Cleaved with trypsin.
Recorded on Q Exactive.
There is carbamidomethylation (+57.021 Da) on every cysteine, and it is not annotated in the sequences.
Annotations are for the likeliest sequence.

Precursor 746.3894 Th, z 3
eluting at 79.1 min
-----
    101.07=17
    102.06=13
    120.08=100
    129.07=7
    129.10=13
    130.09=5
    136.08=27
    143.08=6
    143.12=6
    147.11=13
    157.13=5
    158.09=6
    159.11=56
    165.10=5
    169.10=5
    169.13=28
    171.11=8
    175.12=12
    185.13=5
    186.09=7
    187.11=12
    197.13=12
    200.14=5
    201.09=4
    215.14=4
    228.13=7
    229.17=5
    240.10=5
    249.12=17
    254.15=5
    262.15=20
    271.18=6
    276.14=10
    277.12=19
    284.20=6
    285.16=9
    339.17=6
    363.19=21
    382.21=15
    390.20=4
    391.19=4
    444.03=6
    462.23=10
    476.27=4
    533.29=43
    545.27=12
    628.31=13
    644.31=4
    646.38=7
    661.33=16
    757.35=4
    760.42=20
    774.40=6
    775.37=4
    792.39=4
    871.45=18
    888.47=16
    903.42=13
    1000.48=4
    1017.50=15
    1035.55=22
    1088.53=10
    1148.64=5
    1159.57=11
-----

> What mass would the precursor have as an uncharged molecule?
First m/z − 1.00728, then × 3: 2236.146 Da.

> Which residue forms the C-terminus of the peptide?
K, lysine.

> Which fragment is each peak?
147.11: y1 +K
363.19: y3 +TD
476.27: y4 +L
533.29: y5 +G
646.38: y6 +L
760.42: y7 +N
888.47: y8 +Q
1035.55: y9 +F
1148.64: y10 +I
187.11: b2 +SV
129.10: y1-H2O
130.09: y1-NH3
871.45: y8-NH3
1017.50: y18-NH3++
169.10: b2-H2O
159.11: a2
143.12: internal LG-CO
158.09: internal GQ-CO
169.13: internal VP-CO
171.11: internal LG
186.09: internal GQ
197.13: internal VP
200.14: internal NL-CO
215.14: internal LT
228.13: internal NL
254.15: internal PVG
276.14: internal FQ
284.20: internal LGL
285.16: internal VGQ
382.21: internal PVGQ
545.27: internal PVGQY
101.07: immonium Q
102.06: immonium E
120.08: immonium F
136.08: immonium Y

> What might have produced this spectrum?
  SVPVGQYTEQIFQNLGLTDK [high]

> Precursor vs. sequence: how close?
The theoretical m/z is 746.3865, which gives an error of +3.9 ppm.

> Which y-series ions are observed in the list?
y1, y3, y4, y5, y6, y7, y8, y9 and y10.

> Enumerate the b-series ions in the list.
b2.